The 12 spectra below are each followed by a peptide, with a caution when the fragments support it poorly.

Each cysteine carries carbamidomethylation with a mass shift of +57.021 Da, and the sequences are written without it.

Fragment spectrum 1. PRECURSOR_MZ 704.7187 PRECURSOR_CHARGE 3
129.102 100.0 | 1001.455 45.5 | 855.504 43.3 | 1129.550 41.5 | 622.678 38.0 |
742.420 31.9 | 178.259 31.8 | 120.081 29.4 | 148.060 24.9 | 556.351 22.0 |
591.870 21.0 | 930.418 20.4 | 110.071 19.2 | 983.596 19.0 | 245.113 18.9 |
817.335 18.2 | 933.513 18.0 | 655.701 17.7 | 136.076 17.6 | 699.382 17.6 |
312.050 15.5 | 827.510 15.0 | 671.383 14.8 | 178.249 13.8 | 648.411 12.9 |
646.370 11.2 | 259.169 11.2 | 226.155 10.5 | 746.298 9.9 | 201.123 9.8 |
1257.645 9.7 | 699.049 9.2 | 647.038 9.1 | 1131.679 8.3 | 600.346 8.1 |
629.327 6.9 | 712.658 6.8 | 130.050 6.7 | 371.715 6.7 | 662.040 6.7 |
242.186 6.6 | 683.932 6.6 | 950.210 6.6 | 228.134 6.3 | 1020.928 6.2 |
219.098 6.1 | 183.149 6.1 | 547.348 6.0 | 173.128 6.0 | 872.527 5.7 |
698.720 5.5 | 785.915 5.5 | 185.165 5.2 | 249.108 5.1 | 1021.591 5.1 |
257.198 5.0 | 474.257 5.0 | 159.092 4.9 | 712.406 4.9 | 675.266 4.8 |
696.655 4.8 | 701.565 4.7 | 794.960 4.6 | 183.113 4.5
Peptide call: RSGVSLAALKKALAAAGYDVE plus a sodium ion in place of a proton (+21.982 Da), site not determined (confidence 0.90)
Marked peaks:
m/z 148.060: y1 +E
m/z 675.266: y6
m/z 746.298: y7 +A
m/z 817.335: y8 +A
m/z 930.418: y9 +L
m/z 1001.455: y10 +A
m/z 1129.550: y11 +K
m/z 1257.645: y12 +K
m/z 629.327: y12++
m/z 600.346: b6
m/z 671.383: b7 +A
m/z 742.420: b8 +A
m/z 371.715: b8++
m/z 855.504: b9 +L
m/z 983.596: b10 +K
m/z 556.351: b11++ +K
m/z 591.870: b12++ +A
m/z 648.411: b13++ +L
m/z 683.932: b14++ +A
m/z 933.513: b19++
m/z 130.050: y1-H2O
m/z 547.348: b11-H2O++
m/z 827.510: a9
m/z 698.720: p-H2O+++
m/z 699.049: p-NH3+++
m/z 173.128: int(SL-CO)
m/z 183.113: int(SL-H2O)
m/z 201.123: int(SL)
m/z 242.186: int(LK)
m/z 257.198: int(KK)
m/z 136.076: imm(Y)
m/z 699.382: p-NH3+++ iso1

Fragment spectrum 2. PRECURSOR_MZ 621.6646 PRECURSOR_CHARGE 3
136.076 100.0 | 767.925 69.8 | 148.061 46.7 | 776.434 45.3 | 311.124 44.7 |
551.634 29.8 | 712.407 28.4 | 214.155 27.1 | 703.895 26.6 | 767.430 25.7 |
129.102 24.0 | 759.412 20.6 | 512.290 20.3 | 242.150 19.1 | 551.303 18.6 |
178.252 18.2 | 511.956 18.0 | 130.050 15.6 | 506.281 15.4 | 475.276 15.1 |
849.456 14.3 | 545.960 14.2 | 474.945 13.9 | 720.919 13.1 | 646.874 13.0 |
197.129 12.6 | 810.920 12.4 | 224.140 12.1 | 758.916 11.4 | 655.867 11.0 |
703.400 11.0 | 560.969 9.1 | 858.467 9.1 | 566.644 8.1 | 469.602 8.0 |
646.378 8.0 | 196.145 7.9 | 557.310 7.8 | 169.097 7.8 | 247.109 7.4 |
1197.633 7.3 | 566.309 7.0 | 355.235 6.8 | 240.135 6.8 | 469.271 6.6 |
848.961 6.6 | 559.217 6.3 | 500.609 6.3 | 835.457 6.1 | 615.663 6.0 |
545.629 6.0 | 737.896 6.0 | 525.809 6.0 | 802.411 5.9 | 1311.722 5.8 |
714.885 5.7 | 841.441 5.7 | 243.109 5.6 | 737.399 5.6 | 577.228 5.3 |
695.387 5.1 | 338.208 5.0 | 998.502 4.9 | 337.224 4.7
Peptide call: QLIAKNRKDIENQYE as its M+1 isotope (confidence 0.90)
Modified residues: none; Chemical formula: C80H132N24O27; Share of listed intensity explained: 58%; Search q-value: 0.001
Marked peaks:
m/z 148.061: y1 +E
m/z 311.124: y2 +Y
m/z 810.920: y13++
m/z 242.150: b2 +QL
m/z 355.235: b3 +I
m/z 712.407: b12++
m/z 776.434: b13++ +Q
m/z 130.050: y1-H2O
m/z 802.411: y13-NH3++
m/z 858.467: y14-H2O++
m/z 224.140: b2-H2O
m/z 337.224: b3-H2O
m/z 338.208: b3-NH3
m/z 525.809: b9-NH3++
m/z 646.378: b11-H2O++
m/z 646.874: b11-NH3++
m/z 703.400: b12-H2O++
m/z 703.895: b12-NH3++
m/z 767.430: b13-H2O++
m/z 767.925: b13-NH3++
m/z 848.961: b14-H2O++
m/z 849.456: b14-NH3++
m/z 214.155: a2
m/z 243.109: int(NQ)
m/z 136.076: imm(Y)

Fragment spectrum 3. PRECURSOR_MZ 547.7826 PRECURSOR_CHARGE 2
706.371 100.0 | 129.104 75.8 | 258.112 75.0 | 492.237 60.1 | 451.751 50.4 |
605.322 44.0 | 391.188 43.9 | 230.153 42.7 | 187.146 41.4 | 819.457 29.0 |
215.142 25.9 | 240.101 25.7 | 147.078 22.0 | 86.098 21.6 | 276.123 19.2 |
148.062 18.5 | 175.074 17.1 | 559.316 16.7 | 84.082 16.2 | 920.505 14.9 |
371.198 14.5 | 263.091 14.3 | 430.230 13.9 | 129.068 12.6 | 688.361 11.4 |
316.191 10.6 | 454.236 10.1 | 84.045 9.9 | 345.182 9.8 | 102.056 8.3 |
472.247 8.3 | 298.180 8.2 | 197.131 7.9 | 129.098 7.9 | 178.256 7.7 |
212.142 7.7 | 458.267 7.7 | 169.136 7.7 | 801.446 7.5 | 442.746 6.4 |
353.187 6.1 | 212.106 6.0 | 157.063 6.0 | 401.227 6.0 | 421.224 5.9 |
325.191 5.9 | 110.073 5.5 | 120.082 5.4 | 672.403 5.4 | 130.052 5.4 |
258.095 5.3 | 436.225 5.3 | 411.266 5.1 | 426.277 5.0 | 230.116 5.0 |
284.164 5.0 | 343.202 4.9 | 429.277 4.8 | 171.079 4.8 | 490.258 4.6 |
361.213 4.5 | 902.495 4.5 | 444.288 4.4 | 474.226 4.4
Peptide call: SSTLTLTKDE (confidence 0.99)
Modified residues: none; Chemical formula: C45H79N11O20; Share of listed intensity explained: 75%; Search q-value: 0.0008
Marked peaks:
m/z 148.062: y1 +E
m/z 263.091: y2 +D
m/z 391.188: y3 +K
m/z 492.237: y4 +T
m/z 605.322: y5 +L
m/z 706.371: y6 +T
m/z 819.457: y7 +L
m/z 920.505: y8 +T
m/z 175.074: b2 +SS
m/z 276.123: b3 +T
m/z 490.258: b5 +LT
m/z 130.052: y1-H2O
m/z 474.226: y4-H2O
m/z 688.361: y6-H2O
m/z 801.446: y7-H2O
m/z 401.227: y7-H2O++
m/z 902.495: y8-H2O
m/z 451.751: y8-H2O++
m/z 157.063: b2-H2O
m/z 258.112: b3-H2O
m/z 371.198: b4-H2O
m/z 472.247: b5-H2O
m/z 147.078: a2
m/z 187.146: int(TL-CO)
m/z 197.131: int(TL-H2O)
m/z 212.142: int(TK-H2O)
m/z 215.142: int(TL)
m/z 230.153: int(TK)
m/z 298.180: int(TLT-H2O)
m/z 316.191: int(TLT)
m/z 345.182: int(TKD)
m/z 429.277: int(TLTL)
m/z 444.288: int(TLTK)
m/z 458.267: int(LTKD)
m/z 84.045: imm(E-H2O)
m/z 84.082: imm(K-NH3)
m/z 86.098: imm(L/I)
m/z 102.056: imm(E)

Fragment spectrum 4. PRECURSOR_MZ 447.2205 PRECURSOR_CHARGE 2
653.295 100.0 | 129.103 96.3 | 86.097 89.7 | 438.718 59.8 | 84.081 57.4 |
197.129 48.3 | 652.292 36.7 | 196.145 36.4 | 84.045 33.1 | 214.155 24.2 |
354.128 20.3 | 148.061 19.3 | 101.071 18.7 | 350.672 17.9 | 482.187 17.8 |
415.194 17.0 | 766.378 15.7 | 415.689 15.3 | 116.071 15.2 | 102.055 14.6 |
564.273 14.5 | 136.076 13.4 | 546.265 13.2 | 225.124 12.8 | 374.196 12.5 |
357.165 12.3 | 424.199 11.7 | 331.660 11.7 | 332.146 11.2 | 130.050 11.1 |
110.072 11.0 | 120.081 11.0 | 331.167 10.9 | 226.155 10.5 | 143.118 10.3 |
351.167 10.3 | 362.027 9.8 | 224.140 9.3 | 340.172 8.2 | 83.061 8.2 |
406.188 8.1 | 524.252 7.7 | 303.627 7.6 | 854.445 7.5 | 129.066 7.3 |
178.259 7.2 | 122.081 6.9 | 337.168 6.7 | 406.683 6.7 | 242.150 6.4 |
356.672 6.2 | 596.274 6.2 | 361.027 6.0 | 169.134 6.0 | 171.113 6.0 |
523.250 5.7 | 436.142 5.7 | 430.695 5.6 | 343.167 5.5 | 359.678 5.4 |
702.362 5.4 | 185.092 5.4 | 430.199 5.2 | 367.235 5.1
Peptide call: unassigned

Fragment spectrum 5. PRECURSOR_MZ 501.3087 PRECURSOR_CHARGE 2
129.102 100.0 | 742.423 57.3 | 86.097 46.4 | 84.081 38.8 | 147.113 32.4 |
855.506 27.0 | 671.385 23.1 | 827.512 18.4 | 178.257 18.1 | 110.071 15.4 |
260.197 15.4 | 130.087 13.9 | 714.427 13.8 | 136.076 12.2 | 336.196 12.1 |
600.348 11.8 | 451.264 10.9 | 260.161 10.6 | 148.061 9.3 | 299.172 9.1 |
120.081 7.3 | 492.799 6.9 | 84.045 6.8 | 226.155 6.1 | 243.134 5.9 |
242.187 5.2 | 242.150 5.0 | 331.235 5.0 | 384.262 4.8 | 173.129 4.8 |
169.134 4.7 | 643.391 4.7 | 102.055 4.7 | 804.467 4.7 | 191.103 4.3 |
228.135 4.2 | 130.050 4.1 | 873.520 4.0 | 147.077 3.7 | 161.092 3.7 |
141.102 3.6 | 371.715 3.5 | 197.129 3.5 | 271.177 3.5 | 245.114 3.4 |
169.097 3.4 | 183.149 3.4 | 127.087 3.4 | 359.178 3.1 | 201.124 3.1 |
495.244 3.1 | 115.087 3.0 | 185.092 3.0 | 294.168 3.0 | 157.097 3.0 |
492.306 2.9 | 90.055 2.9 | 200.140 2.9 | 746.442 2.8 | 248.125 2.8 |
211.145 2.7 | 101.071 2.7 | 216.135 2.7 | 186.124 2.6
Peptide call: RSGVSLAALK (confidence 0.85)
Modified residues: none; Chemical formula: C43H80N14O13; Share of listed intensity explained: 68%; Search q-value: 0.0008
Marked peaks:
m/z 147.113: y1 +K
m/z 260.197: y2 +L
m/z 331.235: y3 +A
m/z 600.348: b6
m/z 671.385: b7 +A
m/z 336.196: b7++
m/z 742.423: b8 +A
m/z 371.715: b8++
m/z 855.506: b9 +L
m/z 129.102: y1-H2O
m/z 130.087: y1-NH3
m/z 242.187: y2-H2O
m/z 384.262: y4-H2O
m/z 643.391: a7
m/z 714.427: a8
m/z 827.512: a9
m/z 492.306: p-H2O++
m/z 492.799: p-NH3++
m/z 157.097: int(GV)
m/z 173.129: int(SL-CO)
m/z 201.124: int(SL)
m/z 84.081: imm(K-NH3)
m/z 86.097: imm(L/I)

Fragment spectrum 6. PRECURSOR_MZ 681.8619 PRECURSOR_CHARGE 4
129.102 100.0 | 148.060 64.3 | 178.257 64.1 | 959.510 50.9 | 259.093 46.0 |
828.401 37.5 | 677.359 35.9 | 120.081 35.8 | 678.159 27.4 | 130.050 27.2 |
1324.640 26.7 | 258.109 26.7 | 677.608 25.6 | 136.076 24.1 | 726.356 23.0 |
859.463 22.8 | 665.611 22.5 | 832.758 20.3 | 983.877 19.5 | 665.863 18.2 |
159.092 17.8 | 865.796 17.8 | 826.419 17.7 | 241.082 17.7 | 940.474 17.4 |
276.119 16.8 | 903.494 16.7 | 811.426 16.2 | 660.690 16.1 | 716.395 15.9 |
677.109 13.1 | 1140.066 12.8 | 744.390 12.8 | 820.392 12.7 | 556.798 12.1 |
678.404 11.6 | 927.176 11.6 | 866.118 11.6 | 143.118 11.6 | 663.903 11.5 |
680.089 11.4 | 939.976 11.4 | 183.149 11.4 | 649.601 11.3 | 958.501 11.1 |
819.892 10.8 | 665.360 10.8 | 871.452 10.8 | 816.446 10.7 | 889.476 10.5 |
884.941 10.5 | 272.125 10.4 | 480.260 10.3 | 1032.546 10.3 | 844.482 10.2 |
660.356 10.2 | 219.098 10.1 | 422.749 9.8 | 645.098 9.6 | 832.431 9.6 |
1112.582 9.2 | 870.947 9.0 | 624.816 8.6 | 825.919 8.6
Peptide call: KVTM(ox)QNLNDRLASYLDKVRALEE as its M+2 isotope (confidence 0.90)
Modified residues: oxidation on M4; Chemical formula: C116H196N34O39S; Share of listed intensity explained: 36%; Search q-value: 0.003
Marked peaks:
m/z 148.060: y1 +E
m/z 716.395: y6
m/z 844.482: y7 +K
m/z 422.749: y7++
m/z 959.510: y8 +D
m/z 480.260: y8++
m/z 889.476: y15++
m/z 832.431: y21+++
m/z 665.360: b11++
m/z 744.390: b13++ +AS
m/z 825.919: b14++ +Y
m/z 939.976: b16++ +LD
m/z 130.050: y1-H2O
m/z 259.093: y2-H2O
m/z 677.109: p-NH3++++
m/z 136.076: imm(Y)
m/z 665.863: b11++ iso1
m/z 677.359: p-NH3++++ iso1
m/z 677.608: p-NH3++++ iso2
m/z 826.419: b14++ iso1
m/z 940.474: b16++ iso1

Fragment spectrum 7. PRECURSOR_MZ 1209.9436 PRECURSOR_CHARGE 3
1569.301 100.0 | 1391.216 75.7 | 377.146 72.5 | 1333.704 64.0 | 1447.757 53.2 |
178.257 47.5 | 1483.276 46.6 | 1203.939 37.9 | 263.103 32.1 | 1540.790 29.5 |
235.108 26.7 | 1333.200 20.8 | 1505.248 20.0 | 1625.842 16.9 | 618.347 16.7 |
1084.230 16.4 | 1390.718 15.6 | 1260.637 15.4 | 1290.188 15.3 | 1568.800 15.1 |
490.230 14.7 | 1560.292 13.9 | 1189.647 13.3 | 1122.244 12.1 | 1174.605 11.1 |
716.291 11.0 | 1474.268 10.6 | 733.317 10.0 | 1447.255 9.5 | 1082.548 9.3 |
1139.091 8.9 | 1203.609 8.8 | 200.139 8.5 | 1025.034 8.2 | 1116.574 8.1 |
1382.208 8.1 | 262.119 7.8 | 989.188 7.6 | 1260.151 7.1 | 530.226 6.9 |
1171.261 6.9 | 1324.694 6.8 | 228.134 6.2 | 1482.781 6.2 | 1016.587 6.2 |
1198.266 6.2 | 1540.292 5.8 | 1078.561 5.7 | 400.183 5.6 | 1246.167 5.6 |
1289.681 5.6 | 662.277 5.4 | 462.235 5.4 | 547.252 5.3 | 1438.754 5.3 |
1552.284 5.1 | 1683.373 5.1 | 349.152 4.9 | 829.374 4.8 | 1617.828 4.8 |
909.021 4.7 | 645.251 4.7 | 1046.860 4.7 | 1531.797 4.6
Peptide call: DFNLGDALDSSNSMQTIQKTTTRRIVDGKVVSE as its M+2 isotope (confidence 0.85)
Modified residues: none; Chemical formula: C151H253N45O56S; Share of listed intensity explained: 68%; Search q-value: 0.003
Marked peaks:
m/z 618.347: y6
m/z 909.021: y16++
m/z 1246.167: y22++
m/z 1289.681: y23++ +S
m/z 1333.200: y24++ +S
m/z 1390.718: y25++ +D
m/z 1482.781: y27++ +AL
m/z 1540.292: y28++ +D
m/z 1568.800: y29++ +G
m/z 263.103: b2 +DF
m/z 377.146: b3 +N
m/z 490.230: b4 +L
m/z 547.252: b5 +G
m/z 662.277: b6 +D
m/z 733.317: b7 +A
m/z 1324.694: y24-NH3++
m/z 1382.208: y25-NH3++
m/z 1438.754: y26-NH3++
m/z 1474.268: y27-NH3++
m/z 1560.292: y29-NH3++
m/z 530.226: b5-NH3
m/z 645.251: b6-NH3
m/z 716.291: b7-NH3
m/z 829.374: b8-NH3
m/z 235.108: a2
m/z 349.152: a3
m/z 462.235: a4
m/z 1203.609: p-NH3+++
m/z 400.183: int(NLGD)
m/z 1203.939: p-NH3+++ iso1
m/z 1290.188: y23++ iso1
m/z 1333.704: y24++ iso1
m/z 1391.216: y25++ iso1
m/z 1483.276: y27++ iso1
m/z 1540.790: y28++ iso1
m/z 1569.301: y29++ iso1

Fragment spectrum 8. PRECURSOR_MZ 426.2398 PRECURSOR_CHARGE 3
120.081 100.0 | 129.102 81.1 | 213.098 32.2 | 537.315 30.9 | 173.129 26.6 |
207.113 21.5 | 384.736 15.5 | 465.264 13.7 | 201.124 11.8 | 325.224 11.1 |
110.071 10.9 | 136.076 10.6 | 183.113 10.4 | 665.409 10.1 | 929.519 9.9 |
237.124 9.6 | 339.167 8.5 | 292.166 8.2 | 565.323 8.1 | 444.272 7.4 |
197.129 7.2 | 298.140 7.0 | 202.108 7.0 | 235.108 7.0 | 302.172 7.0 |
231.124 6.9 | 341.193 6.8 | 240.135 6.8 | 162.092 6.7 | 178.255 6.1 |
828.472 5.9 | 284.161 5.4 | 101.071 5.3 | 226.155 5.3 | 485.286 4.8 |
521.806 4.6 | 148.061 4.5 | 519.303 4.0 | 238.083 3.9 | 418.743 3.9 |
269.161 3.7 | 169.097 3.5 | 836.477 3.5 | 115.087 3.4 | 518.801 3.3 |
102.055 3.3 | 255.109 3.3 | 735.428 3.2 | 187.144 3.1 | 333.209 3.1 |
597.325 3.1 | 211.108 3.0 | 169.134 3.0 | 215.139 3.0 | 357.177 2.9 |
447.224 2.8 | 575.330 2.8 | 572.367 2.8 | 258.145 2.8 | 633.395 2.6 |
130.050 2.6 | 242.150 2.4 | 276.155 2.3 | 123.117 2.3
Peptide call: FSITYKPVKHG (confidence 0.99)
Modified residues: none; Chemical formula: C61H93N15O15; Share of listed intensity explained: 61%; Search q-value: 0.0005
Marked peaks:
m/z 213.098: y2 +HG
m/z 341.193: y3 +K
m/z 537.315: y5 +PV
m/z 269.161: y5++
m/z 665.409: y6 +K
m/z 333.209: y6++
m/z 828.472: y7 +Y
m/z 929.519: y8 +T
m/z 465.264: y8++
m/z 521.806: y9++ +I
m/z 565.323: y10++ +S
m/z 235.108: b2 +FS
m/z 207.113: a2
m/z 169.134: int(PV-CO)
m/z 173.129: int(SI-CO)
m/z 183.113: int(SI-H2O)
m/z 187.144: int(IT-CO)
m/z 197.129: int(PV)
m/z 201.124: int(SI)
m/z 215.139: int(IT)
m/z 226.155: int(KP)
m/z 284.161: int(SIT-H2O)
m/z 292.166: int(YK)
m/z 302.172: int(SIT)
m/z 325.224: int(KPV)
m/z 110.071: imm(H)
m/z 120.081: imm(F)
m/z 136.076: imm(Y)

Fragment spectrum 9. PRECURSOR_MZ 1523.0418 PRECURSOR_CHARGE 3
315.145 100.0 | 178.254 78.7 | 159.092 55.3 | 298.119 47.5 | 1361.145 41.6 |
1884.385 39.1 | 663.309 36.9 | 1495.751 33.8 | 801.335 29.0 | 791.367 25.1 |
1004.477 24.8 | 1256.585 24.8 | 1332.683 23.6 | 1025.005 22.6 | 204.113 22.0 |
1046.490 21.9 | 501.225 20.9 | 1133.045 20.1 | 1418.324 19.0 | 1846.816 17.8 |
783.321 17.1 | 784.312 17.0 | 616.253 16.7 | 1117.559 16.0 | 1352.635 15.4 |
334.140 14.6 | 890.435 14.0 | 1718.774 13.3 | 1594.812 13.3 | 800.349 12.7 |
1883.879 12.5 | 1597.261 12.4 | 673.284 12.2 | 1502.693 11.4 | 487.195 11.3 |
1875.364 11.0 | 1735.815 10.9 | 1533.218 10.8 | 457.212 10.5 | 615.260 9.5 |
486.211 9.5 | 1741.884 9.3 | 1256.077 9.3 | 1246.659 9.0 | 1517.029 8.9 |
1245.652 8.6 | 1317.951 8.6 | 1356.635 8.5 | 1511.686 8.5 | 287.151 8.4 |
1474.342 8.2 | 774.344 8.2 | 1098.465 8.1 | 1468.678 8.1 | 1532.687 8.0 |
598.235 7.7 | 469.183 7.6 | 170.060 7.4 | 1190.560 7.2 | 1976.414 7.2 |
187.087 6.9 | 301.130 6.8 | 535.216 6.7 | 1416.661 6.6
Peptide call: WQWN(deam)GQPAENYKNTQPIMNTNGSYFVYSKLNVQKSNWE as its M+2 isotope (confidence 0.85)
Modified residues: deamidation on N4; Chemical formula: C206H294N54O63S; Share of listed intensity explained: 58%
Marked peaks:
m/z 334.140: y2 +WE
m/z 535.216: y4 +SN
m/z 663.309: y5 +K
m/z 791.367: y6 +Q
m/z 890.435: y7 +V
m/z 1004.477: y8 +N
m/z 1117.559: y9 +L
m/z 1245.652: y10 +K
m/z 1332.683: y11 +S
m/z 1495.751: y12 +Y
m/z 1594.812: y13 +V
m/z 1741.884: y14 +F
m/z 1025.005: y17++ +GSY
m/z 315.145: b2 +WQ
m/z 501.225: b3 +W
m/z 616.253: b4 +N(deam)
m/z 673.284: b5 +G
m/z 801.335: b6 +Q
m/z 1098.465: b9 +PAE
m/z 1718.774: b14
m/z 1846.816: b15 +Q
m/z 774.344: y6-NH3
m/z 298.119: b2-NH3
m/z 598.235: b4-H2O
m/z 783.321: b6-H2O
m/z 784.312: b6-NH3
m/z 800.349: b13-H2O++
m/z 287.151: a2
m/z 301.130: int(NW)
m/z 487.195: int(QWN(deam)G)
m/z 159.092: imm(W)
m/z 1246.659: y10 iso1

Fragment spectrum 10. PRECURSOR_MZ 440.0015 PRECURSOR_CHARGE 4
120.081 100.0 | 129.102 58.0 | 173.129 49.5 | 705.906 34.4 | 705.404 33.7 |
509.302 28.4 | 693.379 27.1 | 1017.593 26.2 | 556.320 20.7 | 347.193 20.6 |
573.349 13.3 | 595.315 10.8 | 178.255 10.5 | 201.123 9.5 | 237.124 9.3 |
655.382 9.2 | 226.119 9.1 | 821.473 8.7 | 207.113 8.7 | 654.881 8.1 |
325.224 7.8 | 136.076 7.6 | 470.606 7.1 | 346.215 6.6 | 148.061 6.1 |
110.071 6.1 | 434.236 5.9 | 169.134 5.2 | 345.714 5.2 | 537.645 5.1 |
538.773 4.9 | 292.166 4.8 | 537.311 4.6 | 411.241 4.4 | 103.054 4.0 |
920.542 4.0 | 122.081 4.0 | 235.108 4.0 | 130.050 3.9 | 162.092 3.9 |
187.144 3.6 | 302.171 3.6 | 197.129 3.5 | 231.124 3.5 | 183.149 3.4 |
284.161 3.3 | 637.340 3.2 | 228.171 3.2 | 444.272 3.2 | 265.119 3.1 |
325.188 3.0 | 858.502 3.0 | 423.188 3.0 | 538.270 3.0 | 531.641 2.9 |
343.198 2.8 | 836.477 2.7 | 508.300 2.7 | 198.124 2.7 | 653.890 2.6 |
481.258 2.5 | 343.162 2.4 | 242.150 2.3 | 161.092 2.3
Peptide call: FSITYKPVKHGRPGIG (confidence 0.99)
Modified residues: none; Chemical formula: C82H129N23O20; Share of listed intensity explained: 73%; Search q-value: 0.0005
Marked peaks:
m/z 343.198: y4
m/z 556.320: y6 +GR
m/z 693.379: y7 +H
m/z 347.193: y7++
m/z 821.473: y8 +K
m/z 411.241: y8++
m/z 920.542: y9 +V
m/z 1017.593: y10 +P
m/z 509.302: y10++
m/z 573.349: y11++ +K
m/z 654.881: y12++ +Y
m/z 705.404: y13++ +T
m/z 470.606: y13+++
m/z 508.300: y14+++ +I
m/z 537.311: y15+++ +S
m/z 235.108: b2 +FS
m/z 325.188: y4-H2O
m/z 207.113: a2
m/z 169.134: int(PV-CO)
m/z 173.129: int(SI-CO)
m/z 197.129: int(PV)
m/z 201.123: int(SI)
m/z 228.171: int(VK)
m/z 237.124: int(TY-CO)
m/z 265.119: int(TY)
m/z 284.161: int(SIT-H2O)
m/z 292.166: int(YK)
m/z 302.171: int(SIT)
m/z 325.224: int(KPV)
m/z 110.071: imm(H)
m/z 120.081: imm(F)
m/z 136.076: imm(Y)
m/z 537.645: y15+++ iso1
m/z 655.382: y12++ iso1
m/z 705.906: y13++ iso1

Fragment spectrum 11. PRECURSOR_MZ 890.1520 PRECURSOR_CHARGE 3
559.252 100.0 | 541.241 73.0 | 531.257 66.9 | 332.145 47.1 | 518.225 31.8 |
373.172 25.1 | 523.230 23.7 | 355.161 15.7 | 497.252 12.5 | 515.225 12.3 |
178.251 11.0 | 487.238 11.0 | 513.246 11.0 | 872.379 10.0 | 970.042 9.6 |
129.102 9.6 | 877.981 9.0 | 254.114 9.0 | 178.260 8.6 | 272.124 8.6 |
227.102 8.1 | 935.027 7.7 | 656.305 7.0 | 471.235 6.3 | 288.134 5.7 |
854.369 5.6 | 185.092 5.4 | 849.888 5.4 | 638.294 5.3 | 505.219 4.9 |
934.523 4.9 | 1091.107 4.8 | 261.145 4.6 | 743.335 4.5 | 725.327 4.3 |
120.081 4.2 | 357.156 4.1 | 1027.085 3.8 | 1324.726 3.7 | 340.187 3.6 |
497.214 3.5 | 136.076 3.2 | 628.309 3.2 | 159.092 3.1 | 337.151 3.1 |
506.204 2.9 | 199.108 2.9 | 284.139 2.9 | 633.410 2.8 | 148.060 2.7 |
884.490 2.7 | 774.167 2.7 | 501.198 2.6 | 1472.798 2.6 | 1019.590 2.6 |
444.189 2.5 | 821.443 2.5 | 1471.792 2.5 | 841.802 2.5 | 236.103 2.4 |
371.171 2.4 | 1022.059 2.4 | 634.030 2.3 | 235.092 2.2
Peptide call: VVLAHLGGGSTSRATSFLLALEPELE as its M+1 isotope (confidence 0.90)
Modified residues: none; Chemical formula: C119H195N31O38; Share of listed intensity explained: 9%; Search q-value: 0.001
Marked peaks:
m/z 148.060: y1 +E
m/z 261.145: y2 +L
m/z 487.238: y4 +PE
m/z 633.410: b6
m/z 821.443: b17++
m/z 877.981: b18++ +L
m/z 934.523: b19++ +L
m/z 970.042: b20++ +A
m/z 1091.107: b22++ +LE
m/z 120.081: imm(F)
m/z 935.027: b19++ iso1

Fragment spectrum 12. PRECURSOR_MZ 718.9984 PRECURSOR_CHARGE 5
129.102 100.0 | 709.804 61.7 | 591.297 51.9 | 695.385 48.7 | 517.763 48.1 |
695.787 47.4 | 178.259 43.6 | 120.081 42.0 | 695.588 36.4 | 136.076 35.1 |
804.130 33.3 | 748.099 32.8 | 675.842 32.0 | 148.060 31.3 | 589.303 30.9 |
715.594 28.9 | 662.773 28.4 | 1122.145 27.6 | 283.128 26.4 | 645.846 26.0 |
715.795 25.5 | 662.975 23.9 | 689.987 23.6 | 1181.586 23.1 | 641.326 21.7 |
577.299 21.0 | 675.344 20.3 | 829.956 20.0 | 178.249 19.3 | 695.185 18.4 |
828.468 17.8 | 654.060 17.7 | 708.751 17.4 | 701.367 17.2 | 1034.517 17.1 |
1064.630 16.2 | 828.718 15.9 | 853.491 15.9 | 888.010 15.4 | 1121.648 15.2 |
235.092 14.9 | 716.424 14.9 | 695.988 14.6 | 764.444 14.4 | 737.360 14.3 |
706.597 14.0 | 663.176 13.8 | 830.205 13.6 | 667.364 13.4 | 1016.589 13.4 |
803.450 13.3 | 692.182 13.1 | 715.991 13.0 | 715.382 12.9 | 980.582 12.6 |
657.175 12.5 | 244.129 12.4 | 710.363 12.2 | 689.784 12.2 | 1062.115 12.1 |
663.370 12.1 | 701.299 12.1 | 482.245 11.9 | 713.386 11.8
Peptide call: FKCRVNSAAFPAPIEKTISKTKGRPKAPQVYT (confidence 0.60)
Marked peaks:
m/z 283.128: y2 +YT
m/z 888.010: y16++
m/z 1121.648: y20++
m/z 748.099: y20+++
m/z 804.130: y22+++ +PA
m/z 482.245: b8++
m/z 1034.517: b9 +A
m/z 517.763: b9++
m/z 1181.586: b10 +F
m/z 591.297: b10++
m/z 675.344: b12++ +PA
m/z 589.303: y5-H2O
m/z 715.594: p-NH3^5
m/z 120.081: imm(F)
m/z 136.076: imm(Y)
m/z 675.842: b12++ iso1
m/z 715.795: p-NH3^5 iso1
m/z 715.991: p-NH3^5 iso2
m/z 1122.145: y20++ iso1

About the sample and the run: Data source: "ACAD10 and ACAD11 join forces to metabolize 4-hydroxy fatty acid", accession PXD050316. Taxon: Homo sapiens. HA/SBP-tagged ACAD10 affinity-purified from HepG2 lysate with anti-HA or streptavidin beads; S-Trap digestion with trypsin/LysC; nano-LC reversed-phase C18 gradient; Orbitrap Fusion Lumos DDA with HCD, Orbitrap MS1/MS2; Proteome Discoverer Sequest search. Sample details: material: cell lysate affinity pull-down; extract: anti-HA pull-down. Mass spectrometer Orbitrap Fusion Lumos, fragmentation HCD.